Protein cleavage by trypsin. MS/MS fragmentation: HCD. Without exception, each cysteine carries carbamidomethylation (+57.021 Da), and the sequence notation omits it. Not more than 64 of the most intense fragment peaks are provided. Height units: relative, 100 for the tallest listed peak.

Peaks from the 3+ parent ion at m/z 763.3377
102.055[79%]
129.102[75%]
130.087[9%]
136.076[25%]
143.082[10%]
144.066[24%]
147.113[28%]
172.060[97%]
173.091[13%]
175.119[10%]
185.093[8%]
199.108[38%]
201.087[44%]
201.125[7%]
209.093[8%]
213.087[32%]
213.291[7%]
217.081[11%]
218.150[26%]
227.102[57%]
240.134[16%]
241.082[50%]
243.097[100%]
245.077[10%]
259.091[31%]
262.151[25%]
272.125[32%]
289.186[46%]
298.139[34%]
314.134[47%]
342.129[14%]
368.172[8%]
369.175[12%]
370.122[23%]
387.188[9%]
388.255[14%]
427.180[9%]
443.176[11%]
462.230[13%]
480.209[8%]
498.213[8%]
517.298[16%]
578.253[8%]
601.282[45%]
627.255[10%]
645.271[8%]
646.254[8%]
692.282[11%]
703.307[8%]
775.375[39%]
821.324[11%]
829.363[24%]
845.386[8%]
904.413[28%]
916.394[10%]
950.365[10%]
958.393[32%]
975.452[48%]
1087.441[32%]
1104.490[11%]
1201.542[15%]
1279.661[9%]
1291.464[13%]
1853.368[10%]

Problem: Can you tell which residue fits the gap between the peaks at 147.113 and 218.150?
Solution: Gap: 71.037 | Match: alanine (A) | Residue mass: 71.037

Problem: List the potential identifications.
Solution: [Acetyl]-EAAEEKEEEPEAEEEEVAAK
Match probability: 99%

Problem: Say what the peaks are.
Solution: 147.113 [y1], 218.150 [y2], 289.186 [y3], 388.255 [y4], 517.298 [y5], 775.375 [y7], 904.413 [y8], 975.452 [y9], 1104.490 [y10], 1201.542 [y11], 601.282 [y11++], 172.060 [b1], 243.097 [b2], 314.134 [b3], 443.176 [b4], 829.363 [b7], 958.393 [b8], 1087.441 [b9], 129.102 [y1-H2O], 130.087 [y1-NH3], 201.125 [y2-NH3], 144.066 [a1], 143.082 [int. AA], 173.091 [int. AE-CO], 199.108 [int. EP-CO], 201.087 [int. AE], 209.093 [int. EP-H2O], 227.102 [int. EP], 241.082 [int. EE-H2O], 259.091 [int. EE], 272.125 [int. AAE], 298.139 [int. PEA], 369.175 [int. EEK-H2O], 387.188 [int. EEK], 427.180 [int. EPEA], 102.055 [immonium E]